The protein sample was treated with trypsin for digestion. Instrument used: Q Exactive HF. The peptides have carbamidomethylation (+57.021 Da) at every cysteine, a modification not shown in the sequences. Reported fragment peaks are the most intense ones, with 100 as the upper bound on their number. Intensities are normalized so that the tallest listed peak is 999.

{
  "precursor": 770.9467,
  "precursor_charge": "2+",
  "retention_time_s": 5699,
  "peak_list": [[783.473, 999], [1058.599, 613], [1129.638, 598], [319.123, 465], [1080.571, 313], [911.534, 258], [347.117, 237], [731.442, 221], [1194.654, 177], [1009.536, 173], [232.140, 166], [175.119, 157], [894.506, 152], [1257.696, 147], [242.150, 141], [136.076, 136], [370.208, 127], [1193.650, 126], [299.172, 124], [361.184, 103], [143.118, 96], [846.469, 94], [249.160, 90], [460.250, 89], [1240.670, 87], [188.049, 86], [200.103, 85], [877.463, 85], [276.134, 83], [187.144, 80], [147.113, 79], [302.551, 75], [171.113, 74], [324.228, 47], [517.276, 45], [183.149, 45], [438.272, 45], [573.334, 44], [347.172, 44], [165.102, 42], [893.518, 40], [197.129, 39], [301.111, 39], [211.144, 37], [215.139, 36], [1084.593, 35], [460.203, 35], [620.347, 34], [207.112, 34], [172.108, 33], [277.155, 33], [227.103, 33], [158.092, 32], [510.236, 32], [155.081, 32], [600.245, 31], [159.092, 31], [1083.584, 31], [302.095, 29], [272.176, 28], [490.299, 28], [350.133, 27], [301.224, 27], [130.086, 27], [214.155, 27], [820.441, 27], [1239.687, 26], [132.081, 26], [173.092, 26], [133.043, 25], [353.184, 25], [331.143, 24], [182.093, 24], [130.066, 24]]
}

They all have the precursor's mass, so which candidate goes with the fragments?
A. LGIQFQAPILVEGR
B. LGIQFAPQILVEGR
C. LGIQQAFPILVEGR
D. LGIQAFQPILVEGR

Option D: LGIQAFQPILVEGR.

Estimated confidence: confident, 99%
Labelled peaks:
783.473 → y7
1058.599 → y9
1129.638 → y10
911.534 → y8
232.140 → y2
175.119 → y1
894.506 → y8-NH3
1257.696 → y11
242.150 → IQ internal
370.208 → GIQA internal
299.172 → GIQ internal
361.184 → y3
143.118 → a2
460.250 → y4
1240.670 → y11-NH3
200.103 → QA internal
276.134 → FQ internal
171.113 → b2
324.228 → PIL internal
183.149 → PI-CO internal
573.334 → y5
347.172 → QAF internal
893.518 → y8-H2O
211.144 → PI internal
620.347 → y11-H2O^2
172.108 → QA-CO internal
158.092 → y1-NH3
214.155 → IQ-CO internal
1239.687 → y11-H2O